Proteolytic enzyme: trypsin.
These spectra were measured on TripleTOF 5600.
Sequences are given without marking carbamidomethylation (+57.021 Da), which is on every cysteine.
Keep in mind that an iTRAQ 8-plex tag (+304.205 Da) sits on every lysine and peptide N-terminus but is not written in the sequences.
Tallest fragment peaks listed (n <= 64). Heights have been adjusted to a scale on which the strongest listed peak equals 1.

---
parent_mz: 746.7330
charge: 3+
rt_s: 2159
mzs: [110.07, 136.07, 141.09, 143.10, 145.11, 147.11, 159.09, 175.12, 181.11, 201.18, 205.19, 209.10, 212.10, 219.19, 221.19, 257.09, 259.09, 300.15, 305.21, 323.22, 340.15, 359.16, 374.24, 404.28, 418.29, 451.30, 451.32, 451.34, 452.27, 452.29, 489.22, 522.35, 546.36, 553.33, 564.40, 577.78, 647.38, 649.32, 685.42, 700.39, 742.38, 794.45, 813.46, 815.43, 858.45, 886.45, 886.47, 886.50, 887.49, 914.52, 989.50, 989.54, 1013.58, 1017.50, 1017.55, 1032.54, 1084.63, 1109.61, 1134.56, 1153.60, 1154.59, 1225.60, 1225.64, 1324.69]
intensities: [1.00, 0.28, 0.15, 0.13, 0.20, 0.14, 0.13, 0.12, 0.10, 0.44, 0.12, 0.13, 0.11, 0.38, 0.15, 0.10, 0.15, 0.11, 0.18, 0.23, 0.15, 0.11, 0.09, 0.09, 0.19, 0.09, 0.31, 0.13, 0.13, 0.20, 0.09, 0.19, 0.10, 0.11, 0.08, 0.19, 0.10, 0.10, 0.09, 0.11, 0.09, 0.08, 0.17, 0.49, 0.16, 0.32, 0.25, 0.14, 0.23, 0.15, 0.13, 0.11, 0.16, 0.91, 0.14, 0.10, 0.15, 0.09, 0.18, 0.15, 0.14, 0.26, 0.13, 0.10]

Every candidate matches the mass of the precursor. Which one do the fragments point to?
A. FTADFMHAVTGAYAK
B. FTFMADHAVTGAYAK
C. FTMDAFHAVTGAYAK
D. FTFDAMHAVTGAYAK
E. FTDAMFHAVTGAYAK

Choose D, FTFDAMHAVTGAYAK. Matched ions (b and y): 14 for A, 14 for B, 13 for C, 16 for D and 13 for E.

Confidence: 99%
Matched peaks: H immonium 110.07; b6+ 1017.50; b4+ 815.43; y1+ 451.32; Y immonium 136.07; b8+ 1225.60; b5+ 886.47; b1+ 452.29; b7++ 577.78; y2+ 522.35; intact tag 305.21; y5+ 813.46; y7+ 1013.58; y8+ 1084.63; y6+ 914.52; internal HA 209.10; a6+ 989.50; b3+ 700.39; b2+ 553.33; b9+ 1324.69; y3+ 685.42